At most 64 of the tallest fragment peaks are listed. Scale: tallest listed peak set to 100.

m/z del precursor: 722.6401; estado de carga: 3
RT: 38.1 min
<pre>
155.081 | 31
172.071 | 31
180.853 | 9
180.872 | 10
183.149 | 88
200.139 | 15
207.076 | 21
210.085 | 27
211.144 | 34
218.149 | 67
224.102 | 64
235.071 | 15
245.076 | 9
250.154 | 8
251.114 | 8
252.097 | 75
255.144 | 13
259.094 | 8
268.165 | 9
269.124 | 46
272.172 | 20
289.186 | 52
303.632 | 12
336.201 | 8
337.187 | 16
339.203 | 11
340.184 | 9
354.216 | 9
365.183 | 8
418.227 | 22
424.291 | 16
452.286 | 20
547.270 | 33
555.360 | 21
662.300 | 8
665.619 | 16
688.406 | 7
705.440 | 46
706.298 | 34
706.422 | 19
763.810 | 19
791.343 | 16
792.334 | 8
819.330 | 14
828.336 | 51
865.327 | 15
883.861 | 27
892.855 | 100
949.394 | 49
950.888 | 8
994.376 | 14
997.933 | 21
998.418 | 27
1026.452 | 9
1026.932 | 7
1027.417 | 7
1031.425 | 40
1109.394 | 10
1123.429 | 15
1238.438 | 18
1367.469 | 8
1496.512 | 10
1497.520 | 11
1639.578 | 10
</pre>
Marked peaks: 155.081 internal GP | 172.071 b2 | 183.149 internal PL-CO | 200.139 y2-H2O | 211.144 internal PL | 218.149 y2 | 245.076 internal ED | 251.114 b3-H2O | 252.097 b3-NH3 | 259.094 internal EE | 268.165 internal GPL | 269.124 b3 | 289.186 y3 | 340.184 internal PLE | 365.183 b4-NH3 | 418.227 y4 | 547.270 y5 | 662.300 y6 | 665.619 y17^3+ | 706.298 y12^2+ | 763.810 y13^2+ | 791.343 y7 | 819.330 y14-H2O^2+ | 828.336 y14^2+ | 883.861 y15-H2O^2+ | 892.855 y15^2+ | 949.394 y16^2+ | 997.933 y17^2+ | 1026.452 y18^2+
Peptide call: NGPLEEDGERYDEDEEAAK
Confidence: secure
Lower-ranked matches: n/a
Modifications: none
Chemical formula: C88H132N24O40
Calculated monoisotopic mass: 2164.9033 Da
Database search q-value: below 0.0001
Protein: Glycogen [starch] synthase, muscle (GYS1, P13807)
Residues: 665-683
Protein's organism: Homo sapiens
Residues whose order the peaks leave open: G8-D12, A18-K19

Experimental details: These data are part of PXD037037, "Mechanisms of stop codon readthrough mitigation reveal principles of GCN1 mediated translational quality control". Organisms in this study: Caenorhabditis elegans and Homo sapiens. Protease: trypsin. Spectra were recorded on Q Exactive HF using HCD fragmentation.